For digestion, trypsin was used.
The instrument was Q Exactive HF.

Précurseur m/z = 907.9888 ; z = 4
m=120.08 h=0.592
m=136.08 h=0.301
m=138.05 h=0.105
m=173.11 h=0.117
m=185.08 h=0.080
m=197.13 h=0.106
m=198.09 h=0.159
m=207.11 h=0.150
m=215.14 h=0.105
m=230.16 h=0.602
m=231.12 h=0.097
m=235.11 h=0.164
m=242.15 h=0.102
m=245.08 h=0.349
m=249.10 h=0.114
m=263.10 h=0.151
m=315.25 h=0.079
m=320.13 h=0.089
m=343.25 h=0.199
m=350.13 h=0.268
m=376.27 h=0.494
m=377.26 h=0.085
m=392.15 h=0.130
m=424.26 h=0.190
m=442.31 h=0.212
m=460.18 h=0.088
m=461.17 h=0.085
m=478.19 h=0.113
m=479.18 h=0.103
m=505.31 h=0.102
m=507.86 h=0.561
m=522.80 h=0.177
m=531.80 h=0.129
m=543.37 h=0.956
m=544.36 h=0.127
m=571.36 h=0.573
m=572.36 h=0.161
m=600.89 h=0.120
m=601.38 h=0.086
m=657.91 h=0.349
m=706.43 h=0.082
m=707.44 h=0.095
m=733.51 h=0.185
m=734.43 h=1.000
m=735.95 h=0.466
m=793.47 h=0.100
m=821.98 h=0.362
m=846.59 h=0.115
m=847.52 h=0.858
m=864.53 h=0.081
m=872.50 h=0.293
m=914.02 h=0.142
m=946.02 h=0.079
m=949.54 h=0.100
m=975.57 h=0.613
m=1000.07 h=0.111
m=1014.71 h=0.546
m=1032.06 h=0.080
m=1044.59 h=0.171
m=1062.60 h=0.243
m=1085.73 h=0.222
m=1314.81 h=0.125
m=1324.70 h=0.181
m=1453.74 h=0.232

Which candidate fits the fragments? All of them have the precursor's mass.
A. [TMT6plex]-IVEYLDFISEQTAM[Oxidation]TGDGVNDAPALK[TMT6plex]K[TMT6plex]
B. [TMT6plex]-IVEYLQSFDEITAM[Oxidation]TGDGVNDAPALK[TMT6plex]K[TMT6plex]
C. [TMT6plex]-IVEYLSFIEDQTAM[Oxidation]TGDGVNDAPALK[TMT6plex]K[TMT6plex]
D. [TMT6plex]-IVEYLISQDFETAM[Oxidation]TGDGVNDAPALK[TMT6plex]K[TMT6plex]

Best fit: B
Per candidate, the matched b and y ions number 19 for A, 23 for B, 19 for C and 19 for D.

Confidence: very high
Interpreted peaks:
  734.43 b4
  543.37 y6 2+
  847.52 b5
  975.57 b6
  120.08 immonium F
  571.36 b3
  507.86 y5 2+
  1014.71 y5
  376.27 y1
  735.95 y10 2+
  821.98 y12 2+
  245.08 int DE
  657.91 y8 2+
  136.08 immonium Y
  872.50 y13 2+
  350.13 int SFD
  1062.60 b7
  1453.74 b10
  1085.73 y6
  343.25 b1
  1324.70 b9
  1044.59 b7-H2O
  235.11 int SF
  263.10 int FD
  207.11 int SF-CO
  914.02 y14-CH4SO 2+
  1314.81 y8
  600.89 y7 2+
  1000.07 y16-CH4SO 2+
  197.13 int IT-H2O
  215.14 int IT
  242.15 int LQ
  793.47 y11 2+
  707.44 y9 2+
  706.43 a4
  1032.06 y16 2+
  946.02 y14 2+